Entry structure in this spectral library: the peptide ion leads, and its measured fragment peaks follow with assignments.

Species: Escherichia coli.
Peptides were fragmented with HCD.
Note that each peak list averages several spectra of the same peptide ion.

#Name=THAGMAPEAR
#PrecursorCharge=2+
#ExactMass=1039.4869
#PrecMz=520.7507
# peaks
72.081 ... 8
74.061 ... 6 (a1)
81.034 ... 4
83.061 ... 4
84.045 ... 8 (immonium E-H2O)
84.081 ... 14
86.097 ... 12
91.058 ... 6
97.029 ... 24
102.055 ... 6 (immonium E)
104.053 ... 7 (immonium M)
110.072 ... 58 (immonium H)
112.051 ... 66
129.102 ... 24
130.086 ... 7
136.062 ... 100
136.075 ... 13
147.113 ... 10
149.045 ... 3
152.057 ... 52
166.061 ... 8
167.055 ... 10
167.093 ... 15
168.055 ... 4
175.119 ... 17 (y1)
178.061 ... 3
181.061 ... 6
181.109 ... 3
183.076 ... 5
193.097 ... 8
195.088 ... 22
201.087 ... 13
204.076 ... 4
209.103 ... 8
211.119 ... 7 (a2)
221.103 ... 6 (b2-H2O)
222.087 ... 10
232.083 ... 4
239.114 ... 52 (b2)
244.166 ... 6
246.156 ... 19 (y2)
261.155 ... 10
272.171 ... 4
292.140 ... 5 (b3-H2O)
299.061 ... 22
301.059 ... 7
310.151 ... 13 (b3)
312.049 ... 7
330.060 ... 15
345.977 ... 5
348.070 ... 8
360.029 ... 4
416.036 ... 4
428.036 ... 7
455.224 ... 7 (y4-NH3)
470.227 ... 14 (y9 2+)
472.252 ... 6 (y4)
498.218 ... 4 (b5)
524.057 ... 4
542.069 ... 4
543.288 ... 6 (y5)
674.326 ... 4 (y6)
731.350 ... 26 (y7)
802.387 ... 57 (y8)
How sure: 99%